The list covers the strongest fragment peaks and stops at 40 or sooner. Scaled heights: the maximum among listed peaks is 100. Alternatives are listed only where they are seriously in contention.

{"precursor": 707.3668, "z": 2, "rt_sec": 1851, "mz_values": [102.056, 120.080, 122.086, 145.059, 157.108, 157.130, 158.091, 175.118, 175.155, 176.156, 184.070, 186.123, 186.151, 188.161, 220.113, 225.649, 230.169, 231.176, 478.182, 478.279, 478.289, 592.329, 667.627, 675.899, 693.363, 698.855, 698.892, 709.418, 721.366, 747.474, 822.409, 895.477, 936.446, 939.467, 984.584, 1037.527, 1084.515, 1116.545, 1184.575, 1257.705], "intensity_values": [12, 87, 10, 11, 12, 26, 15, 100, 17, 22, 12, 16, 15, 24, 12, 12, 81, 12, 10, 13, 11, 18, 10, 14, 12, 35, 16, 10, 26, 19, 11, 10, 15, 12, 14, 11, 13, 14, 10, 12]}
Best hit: [+229.1629]-TFNEFASNVR
Match probability: 0.98
Other possibilities: -
Modifications: a TMT 6/10/11-plex tag on the N-terminus
Formula: C60[13C]4H97N16[15N]O19
Calculated mass: 1412.7251 Da
Precursor mass error: -4.3 ppm
Explained intensity: 53%
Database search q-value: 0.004
Protein match: Uncharacterized protein (HaLaN_04179, A0A699YG58)
Protein positions: 136-145
Measured neutral mass: 1412.719 Da
Order taken from the database: T1-F2, F5-A6, S7-V9
Explained peaks: imm F = 120.080, y1-H2O = 157.108, y1-NH3 = 158.091, y1 = 175.118, intact tag = 230.169, b2 = 478.289, b3 = 592.329, y6 = 693.363, parent-NH3^2 = 698.855, b4 = 721.366, y7 = 822.409, y8 = 936.446, b6 = 939.467

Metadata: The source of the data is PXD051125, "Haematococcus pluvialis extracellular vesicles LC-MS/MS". EVs isolated from culture medium; proteins extracted with an exosome protein kit, reduced with DTT, alkylated with iodoacetamide, trypsin digested, C18 desalted, TMT labelled, HPLC fractionated, LC-MS/MS, MaxQuant. Conditions of this sample: organism: Haematococcus pluvialis; material: extracellular vesicles from culture medium; treatment: high light (350 µmol/m2/s) and sodium acetate (45 mM) stress; extract: exosome protein extraction kit, tryptic peptides; method: TMT labelling, HPLC fractionation, LC-MS/MS. The digest was prepared with trypsin.